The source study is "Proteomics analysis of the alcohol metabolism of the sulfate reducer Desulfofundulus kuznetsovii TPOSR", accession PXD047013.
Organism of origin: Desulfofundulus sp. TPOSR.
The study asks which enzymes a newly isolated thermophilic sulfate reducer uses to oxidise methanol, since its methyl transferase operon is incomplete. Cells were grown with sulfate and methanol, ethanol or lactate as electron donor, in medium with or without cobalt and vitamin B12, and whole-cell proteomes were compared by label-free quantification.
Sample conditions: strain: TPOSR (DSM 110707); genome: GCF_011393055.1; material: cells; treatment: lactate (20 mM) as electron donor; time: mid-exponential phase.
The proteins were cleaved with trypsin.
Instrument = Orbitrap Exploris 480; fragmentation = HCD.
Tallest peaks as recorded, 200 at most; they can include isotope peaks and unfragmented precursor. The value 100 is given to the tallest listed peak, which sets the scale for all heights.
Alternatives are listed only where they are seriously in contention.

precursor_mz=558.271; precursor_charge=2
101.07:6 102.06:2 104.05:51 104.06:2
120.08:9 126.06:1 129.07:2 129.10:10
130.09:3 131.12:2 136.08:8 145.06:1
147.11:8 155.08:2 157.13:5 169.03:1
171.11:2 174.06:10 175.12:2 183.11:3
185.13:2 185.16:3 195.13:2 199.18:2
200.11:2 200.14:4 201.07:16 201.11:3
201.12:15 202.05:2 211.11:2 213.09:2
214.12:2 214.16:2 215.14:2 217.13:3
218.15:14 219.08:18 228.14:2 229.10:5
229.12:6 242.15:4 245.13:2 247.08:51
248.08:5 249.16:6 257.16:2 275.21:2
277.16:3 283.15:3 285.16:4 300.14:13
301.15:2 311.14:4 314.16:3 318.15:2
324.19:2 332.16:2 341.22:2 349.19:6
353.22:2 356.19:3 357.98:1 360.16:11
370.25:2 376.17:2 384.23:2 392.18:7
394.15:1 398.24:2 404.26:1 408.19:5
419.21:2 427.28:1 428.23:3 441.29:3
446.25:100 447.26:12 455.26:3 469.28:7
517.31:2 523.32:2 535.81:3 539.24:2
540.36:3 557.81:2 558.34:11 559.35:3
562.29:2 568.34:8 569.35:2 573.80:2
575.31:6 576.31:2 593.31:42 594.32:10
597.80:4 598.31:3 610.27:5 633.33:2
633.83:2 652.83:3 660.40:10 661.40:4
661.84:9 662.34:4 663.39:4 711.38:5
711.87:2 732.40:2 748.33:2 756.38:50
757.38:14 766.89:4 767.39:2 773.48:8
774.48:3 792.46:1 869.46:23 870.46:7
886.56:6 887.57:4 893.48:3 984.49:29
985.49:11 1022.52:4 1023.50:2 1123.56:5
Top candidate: MDIYFPMAK
Match confidence: very strong, 99%
Alternatives: none
Intensity explained: 66% | Bond coverage: 8 of 8 | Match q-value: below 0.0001 | Observed mass: 1114.527 Da | Residues whose order the peaks leave open: none
Ions assigned: {"104.05": "imm. M", "120.08": "imm. F", "129.10": "y(1)-H2O", "130.09": "y(1)-NH3", "136.08": "imm. Y", "147.11": "y(1)", "200.14": "y(2)-H2O", "201.11": "internal PM-CO", "201.12": "y(2)-NH3", "217.13": "internal FP-CO", "218.15": "y(2)", "219.08": "a(2)", "229.10": "internal PM", "229.12": "internal DI", "245.13": "internal FP", "247.08": "b(2)", "248.08": "b(2) isotope", "249.16": "internal IY-CO", "277.16": "internal IY", "283.15": "internal YF-CO", "300.14": "internal PMA", "311.14": "internal YF", "332.16": "a(3)", "349.19": "y(3)", "360.16": "b(3)", "376.17": "internal FPM", "392.18": "internal DIY", "408.19": "internal YFP", "428.23": "y(4)-H2O", "446.25": "y(4)", "593.31": "y(5)", "594.32": "y(5) isotope", "756.38": "y(6)", "757.38": "y(6) isotope", "869.46": "y(7)", "870.46": "y(7) isotope", "984.49": "y(8)", "985.49": "y(8) isotope"}
Likely interfering peptide: LAGGVAVIQVGAATETEMKEKK, 4+, precursor 558.31. Ions: b(2) 185.13, b(3) 242.15, y(2) 275.21, b(5) 398.24, b(6) 469.28, b(7) 568.34, y(5) 663.39, y(7) 893.48, y(8) 1022.52, y(9) 1123.56